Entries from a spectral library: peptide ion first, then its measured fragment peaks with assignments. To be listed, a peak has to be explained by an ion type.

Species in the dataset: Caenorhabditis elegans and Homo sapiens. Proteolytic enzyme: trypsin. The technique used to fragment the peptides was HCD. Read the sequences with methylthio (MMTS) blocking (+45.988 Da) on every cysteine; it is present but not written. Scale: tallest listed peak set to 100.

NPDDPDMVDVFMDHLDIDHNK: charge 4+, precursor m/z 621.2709
110.072|60 "imm(H)"
120.081|95 "imm(F)"
129.103|10 "y1-H2O"
147.113|9 "y1"
187.108|85 "internal VD-CO"
195.077|9 "b2-NH3"
212.103|23 "b2"
213.087|25 "internal PD"
215.103|67 "internal VD"
252.109|11 "internal HN"
253.093|27 "internal DH"
261.156|44 "y2"
309.120|9 "b3-H2O"
328.114|41 "internal PDD"
362.172|10 "y6-H2O 2+"
366.178|9 "internal DHL"
394.142|10 "internal FMD"
398.215|58 "y3"
425.131|10 "b4-NH3"
442.156|70 "b4"
496.251|17 "y8 2+"
513.241|21 "y4"
531.202|8 "internal FMDH"
540.195|32 "internal PDDPD"
619.285|12 "y10 2+"
626.326|21 "y5"
636.226|11 "b6-H2O"
637.210|22 "b6-NH3"
654.236|100 "b6"
692.823|39 "y11 2+"
724.328|9 "y6-NH3"
741.352|32 "y6"
767.269|10 "b7-H2O"
768.250|10 "b7-NH3"
785.276|89 "b7"
799.867|29 "y13 2+"
800.368|34 "y13 2+ isotope"
854.436|28 "y7"
991.493|26 "y8"
999.372|11 "b9"
1106.519|12 "y9"
1237.566|10 "y10"
Certainty: very strong, 98%

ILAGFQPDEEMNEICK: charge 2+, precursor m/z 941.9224
120.081|50 "imm(F)"
129.102|6 "y1-H2O"
130.087|4 "y1-NH3"
147.113|7 "y1"
177.102|12 "internal GF-CO"
185.129|5 "internal LA"
199.180|46 "a2"
205.097|9 "internal GF"
213.087|5 "internal PD"
227.175|49 "b2"
242.150|14 "internal LAG"
244.093|4 "internal NE"
276.134|43 "internal FQ"
296.110|15 "y2"
298.212|7 "b3"
333.156|11 "internal GFQ"
342.130|5 "internal PDE"
355.234|6 "b4"
389.218|22 "internal LAGF"
404.192|17 "internal AGFQ"
409.193|8 "y3"
471.170|11 "internal PDEE"
474.308|10 "a5"
502.302|7 "b5"
538.235|7 "y4"
602.211|4 "internal PDEEM"
602.367|4 "a6"
630.361|5 "b6"
652.278|12 "y5"
716.255|4 "internal PDEEMN"
783.319|14 "y6"
912.361|9 "y7"
1041.406|12 "y8"
1156.430|6 "y9"
1157.428|6 "y9 isotope"
1236.463|6 "y10-NH3"
1253.484|100 "y10"
1363.529|4 "y11-H2O"
1364.521|19 "y11-NH3"
1381.544|4 "y11"
1382.542|5 "y11 isotope"
1585.631|8 "y13"
1656.676|7 "y14"
1657.669|7 "y14 isotope"
Certainty: very strong, 99%

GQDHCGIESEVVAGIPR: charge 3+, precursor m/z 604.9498
110.072|12 "imm(H)"
143.118|8 "internal GI-CO"
158.092|3 "a2"
171.113|7 "internal GI"
171.149|10 "internal VV-CO"
175.119|20 "y1"
199.071|9 "internal ES-H2O"
199.144|3 "internal VV"
217.082|14 "internal ES"
228.134|5 "internal VAG"
255.145|34 "y2-NH3"
272.172|17 "y2"
320.109|10 "internal CGI"
385.255|3 "y3"
438.173|3 "b4"
442.277|84 "y4"
513.315|100 "y5"
587.168|6 "b5"
612.382|68 "y6"
644.191|3 "b6"
711.450|21 "y7"
729.277|5 "a7"
757.274|17 "b7"
886.315|19 "b8"
927.521|7 "y9"
955.336|11 "b9-H2O"
973.347|8 "b9"
1074.402|3 "a10"
1084.377|12 "b10-H2O"
1102.394|43 "b10"
1201.459|17 "b11"
Certainty: very strong, 99%

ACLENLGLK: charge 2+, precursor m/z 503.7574
129.102|57 "y1-H2O"
130.086|12 "y1-NH3"
147.113|35 "y1"
193.046|100 "a2"
221.041|48 "b2"
260.197|11 "y2"
285.155|11 "internal NLG"
317.218|41 "y3"
339.165|9 "internal LEN-H2O"
357.176|19 "internal LEN"
414.198|9 "internal ENLG"
430.301|22 "y4"
527.317|5 "y5-NH3"
544.345|37 "y5"
655.377|15 "y6-H2O"
673.387|79 "y6"
786.471|81 "y7"
935.468|20 "y8"
Certainty: very strong, 99%

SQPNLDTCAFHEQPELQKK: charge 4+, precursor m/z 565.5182
110.072|52 "imm(H)"
120.081|59 "imm(F)"
129.102|100 "y1-H2O"
130.087|21 "y1-NH3"
147.113|46 "y1"
199.072|26 "b2-NH3"
216.098|94 "b2"
275.208|23 "y2"
325.187|19 "internal PNL"
440.215|26 "internal PNLD"
468.245|13 "internal QPEL"
516.351|20 "y4"
568.806|15 "y9 2+"
742.445|56 "y6"
752.356|12 "y12 2+"
802.879|13 "y13 2+"
803.381|19 "y13 2+ isotope"
851.390|17 "y14-H2O 2+"
853.476|15 "y7-NH3"
860.392|12 "y14 2+"
916.936|16 "y15 2+"
999.545|16 "y8"
1136.602|16 "y9"
Certainty: very strong, 99%